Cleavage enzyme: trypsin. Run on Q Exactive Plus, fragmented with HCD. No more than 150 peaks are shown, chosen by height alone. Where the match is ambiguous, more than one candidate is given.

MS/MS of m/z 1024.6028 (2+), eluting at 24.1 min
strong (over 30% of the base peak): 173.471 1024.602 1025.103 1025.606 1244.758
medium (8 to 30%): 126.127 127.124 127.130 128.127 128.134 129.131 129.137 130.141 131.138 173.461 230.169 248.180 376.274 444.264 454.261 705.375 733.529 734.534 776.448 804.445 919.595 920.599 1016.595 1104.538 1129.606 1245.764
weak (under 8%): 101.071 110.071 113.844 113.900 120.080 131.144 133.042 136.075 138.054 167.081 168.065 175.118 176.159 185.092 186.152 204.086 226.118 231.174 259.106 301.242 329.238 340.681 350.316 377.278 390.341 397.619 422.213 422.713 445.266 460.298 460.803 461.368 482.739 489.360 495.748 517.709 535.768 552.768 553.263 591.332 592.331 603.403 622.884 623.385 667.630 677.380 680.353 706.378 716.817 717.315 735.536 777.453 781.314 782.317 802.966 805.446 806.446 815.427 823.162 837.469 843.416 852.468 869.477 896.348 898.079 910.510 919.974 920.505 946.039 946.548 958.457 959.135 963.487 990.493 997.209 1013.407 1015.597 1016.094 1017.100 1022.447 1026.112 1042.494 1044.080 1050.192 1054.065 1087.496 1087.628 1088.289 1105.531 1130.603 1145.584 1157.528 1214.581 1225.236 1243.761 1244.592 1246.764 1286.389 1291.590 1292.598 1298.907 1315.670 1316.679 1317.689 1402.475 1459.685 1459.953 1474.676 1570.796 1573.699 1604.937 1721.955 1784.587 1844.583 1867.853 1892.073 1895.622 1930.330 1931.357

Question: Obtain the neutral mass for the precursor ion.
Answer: Multiplying (m/z − 1.00728) by 2 gives a neutral mass of 2047.191 Da.

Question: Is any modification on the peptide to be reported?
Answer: Yes. To report: a TMT 6/10/11-plex tag on the N-terminus, a TMT 6/10/11-plex tag on K11 and a TMT 6/10/11-plex tag on K12.

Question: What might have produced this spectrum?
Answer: [+229.1629]-VDFNVPLDADK[+229.1629]K[+229.1629]
Certainty: 99%
Next best: none in contention

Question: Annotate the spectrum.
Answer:
immonium F: 120.080
tag reporter: 126.127
tag reporter: 127.124
tag reporter: 127.130
tag reporter: 128.127
tag reporter: 128.134
tag reporter: 129.131
tag reporter: 129.137
tag reporter: 130.141
tag reporter: 131.138
tag reporter: 131.144
intact tag: 230.169
intact tag+i: 231.174
a1: 301.242
b1: 329.238
y1: 376.274
y1+i: 377.278
b2: 444.264
b2+i: 445.266
b3: 591.332
b3+i: 592.331
y7(2+): 622.884
y7(2+)+i: 623.385
a4: 677.380
b4: 705.375
b4+i: 706.378
y2: 733.529
y2+i: 734.534
y2+2i: 735.536
a5: 776.448
a5+i: 777.453
y10(2+): 802.966
b5: 804.445
b5+i: 805.446
b5+2i: 806.446
y4: 919.595
y4+i: 920.599
prec-H2O(2+): 1015.597
prec-H2O(2+)+i: 1016.094
prec-H2O(2+)+2i: 1016.595
prec-H2O(2+)+3i: 1017.100
prec(2+): 1024.602
prec(2+)+i: 1025.103
prec(2+)+2i: 1025.606
prec(2+)+3i: 1026.112
b8: 1129.606
b8+i: 1130.603
y7: 1244.758
y7+i: 1245.764
y7+2i: 1246.764
b10: 1315.670
b10+i: 1316.679
b10+2i: 1317.689
y10: 1604.937

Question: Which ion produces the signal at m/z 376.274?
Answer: mz=376.274; ion=y1; description=the last residue (K), charge 1+